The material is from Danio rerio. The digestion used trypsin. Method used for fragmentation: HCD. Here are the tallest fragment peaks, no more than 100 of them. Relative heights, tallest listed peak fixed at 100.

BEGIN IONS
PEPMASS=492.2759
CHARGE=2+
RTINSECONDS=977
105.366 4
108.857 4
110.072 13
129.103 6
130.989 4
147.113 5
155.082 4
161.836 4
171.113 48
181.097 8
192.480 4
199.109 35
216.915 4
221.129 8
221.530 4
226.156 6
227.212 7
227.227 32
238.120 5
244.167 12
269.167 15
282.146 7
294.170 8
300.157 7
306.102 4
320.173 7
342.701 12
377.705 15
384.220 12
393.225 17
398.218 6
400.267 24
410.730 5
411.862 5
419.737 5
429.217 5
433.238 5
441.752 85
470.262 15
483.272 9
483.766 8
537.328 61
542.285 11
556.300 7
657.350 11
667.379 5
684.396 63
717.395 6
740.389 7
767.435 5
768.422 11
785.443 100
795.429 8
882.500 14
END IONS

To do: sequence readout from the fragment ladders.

Precursor record: m/z 492.2759 | charge 2+ | neutral mass 982.537 Da.

y series, reading in from the C-terminus, initial value water plus a proton (19.018):
y1 147.113: +128.095 = K
y2 244.167: +97.054 = P
y3 400.267: +156.100 = R
y4 537.328: +137.061 = H
y5 684.396: +147.068 = F
y6 785.443: +101.047 = T
y7 882.500: +97.057 = P
Interval from the last y ion to the full peptide (MH+): 101.04 = T

b ions, from the N-terminus, starting at a proton (1.007):
b2 199.109: +198.102 = maybe P + T; order not shown
b3 300.157: +101.048 = T
b? 740.389: +440.232 = a gap, left open
From the last b ion to the whole peptide (MH+, less water): 225.14 = maybe K + P; order not shown

The peptide comes out as TPTFHRPK, calculated mass 982.535 Da.

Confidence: very high
Labelled peaks: y6 at 785.443, y7²⁺ at 441.752, y5 at 684.396, y4 at 537.328, a2 at 171.113, b2 at 199.109, y3 at 400.267, y6²⁺ at 393.225, y4²⁺ at 269.167, y7 at 882.500, immonium H at 110.072, y2 at 244.167, y5²⁺ at 342.701, y6-H2O²⁺ at 384.220, y6-NH3 at 768.422, TFHR internal at 542.285, parent-H2O²⁺ at 483.272, parent-NH3²⁺ at 483.766, HR internal at 294.170, b2-H2O at 181.097, b3-H2O at 282.146, b3 at 300.157, b6 at 740.389, y1-H2O at 129.103, y2-H2O at 226.156, y6-H2O at 767.435, b4-H2O at 429.217, y1 at 147.113, y7-NH3²⁺ at 433.238